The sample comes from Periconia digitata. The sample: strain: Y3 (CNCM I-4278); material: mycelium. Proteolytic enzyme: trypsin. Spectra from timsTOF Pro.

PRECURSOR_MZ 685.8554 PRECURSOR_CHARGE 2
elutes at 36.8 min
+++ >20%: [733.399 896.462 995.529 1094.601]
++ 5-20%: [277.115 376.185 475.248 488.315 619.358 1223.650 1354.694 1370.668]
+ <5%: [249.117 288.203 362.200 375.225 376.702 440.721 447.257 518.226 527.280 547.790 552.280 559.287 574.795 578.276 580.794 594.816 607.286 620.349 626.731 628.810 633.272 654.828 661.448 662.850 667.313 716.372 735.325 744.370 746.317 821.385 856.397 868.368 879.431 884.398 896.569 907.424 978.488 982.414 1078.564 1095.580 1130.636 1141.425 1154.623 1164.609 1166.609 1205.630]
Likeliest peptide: FEVVYNMLSIR
Conf.: 99%
Modified residues: none; Molecular formula: C63H99N15O17S; Error: -7.4 ppm; Share of listed intensity explained: 79%; Bonds covered: 8 of 10; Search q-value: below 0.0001; Species: Periconia digitata; Precursor neutral mass: 1369.696 Da; Order taken from the database: L8-S9, I10-R11
Fragment matches: b2 = 277.115 | y2 = 288.203 | b3 = 376.185 | a4 = 447.257 | b4 = 475.248 | y4 = 488.315 | y5 = 619.358 | y6-NH3 = 716.372 | y6 = 733.399 | b6-NH3 = 735.325 | y7-NH3 = 879.431 | y7 = 896.462 | b8-H2O = 978.488 | y8 = 995.529 | y9 = 1094.601 | y10-H2O = 1205.630 | y10 = 1223.650